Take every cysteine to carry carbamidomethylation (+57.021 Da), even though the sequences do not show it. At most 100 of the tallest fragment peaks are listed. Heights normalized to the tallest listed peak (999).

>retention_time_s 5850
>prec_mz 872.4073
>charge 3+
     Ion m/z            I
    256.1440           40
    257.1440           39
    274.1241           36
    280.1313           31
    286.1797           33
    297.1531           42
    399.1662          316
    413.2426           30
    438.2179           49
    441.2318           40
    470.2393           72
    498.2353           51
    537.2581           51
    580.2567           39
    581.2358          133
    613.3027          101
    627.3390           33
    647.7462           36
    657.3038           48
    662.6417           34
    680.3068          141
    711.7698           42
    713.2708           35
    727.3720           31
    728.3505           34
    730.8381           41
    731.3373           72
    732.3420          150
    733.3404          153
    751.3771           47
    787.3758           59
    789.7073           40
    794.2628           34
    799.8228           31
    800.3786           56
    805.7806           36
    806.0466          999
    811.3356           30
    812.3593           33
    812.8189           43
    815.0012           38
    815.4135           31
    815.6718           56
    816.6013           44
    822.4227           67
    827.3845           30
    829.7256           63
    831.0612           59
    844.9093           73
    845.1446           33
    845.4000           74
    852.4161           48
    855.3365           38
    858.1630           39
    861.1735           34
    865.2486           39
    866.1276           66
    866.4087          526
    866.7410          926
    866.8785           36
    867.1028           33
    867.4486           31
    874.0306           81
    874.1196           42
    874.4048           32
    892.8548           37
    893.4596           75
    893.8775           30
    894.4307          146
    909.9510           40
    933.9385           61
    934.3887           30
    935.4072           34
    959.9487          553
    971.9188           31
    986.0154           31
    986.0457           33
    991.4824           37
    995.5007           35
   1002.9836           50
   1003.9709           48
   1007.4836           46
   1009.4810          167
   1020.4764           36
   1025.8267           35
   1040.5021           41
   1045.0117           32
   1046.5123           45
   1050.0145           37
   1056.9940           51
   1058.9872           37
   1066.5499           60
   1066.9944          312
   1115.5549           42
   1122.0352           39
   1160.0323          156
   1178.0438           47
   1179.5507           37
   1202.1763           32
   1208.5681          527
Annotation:
y(6)	732.3420
y(10)^2	657.3038
y(11)^2 +F	730.8381
y(12)^2 +L	787.3758
y(14)^2 +VD	894.4307
y(15)^2 +M	959.9487
y(16)^2 +V	1009.4810
y(17)^2 +D	1066.9944
y(18)^2 +W	1160.0323
y(19)^2 +P	1208.5681
y(19)^3	806.0466
y(20)^3 +A	829.7256
b(3) +QAP	297.1531
b(3)-NH3	280.1313
b(5)-H2O	580.2567
b(5)-NH3	581.2358
b(6)-NH3	680.3068
b(7)-NH3	811.3356
b(15)-NH3^2	933.9385
p-H2O^3	866.4087
p-NH3^3	866.7410
int(PWD)	399.1662
int(PWDV)	498.2353
y(11)^2 M+1	731.3373
Sequence: QAPWDVMVDLFFYRDPEETEK
Certainty: very strong
PTMs: none; Formula: C120H171N27O37S; Mass error: -1.9 ppm; Bond coverage: 11 of 20; Observed mass: 2614.200 Da; Order not fixed by the main ion series: V8-D9, F12-D15, P16-K21

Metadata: The origin of the sample is Adineta vaga. Recorded for this sample: material: whole animal soluble protein extract. Cleavage enzyme: trypsin. Mass spectrometer used: timsTOF Pro.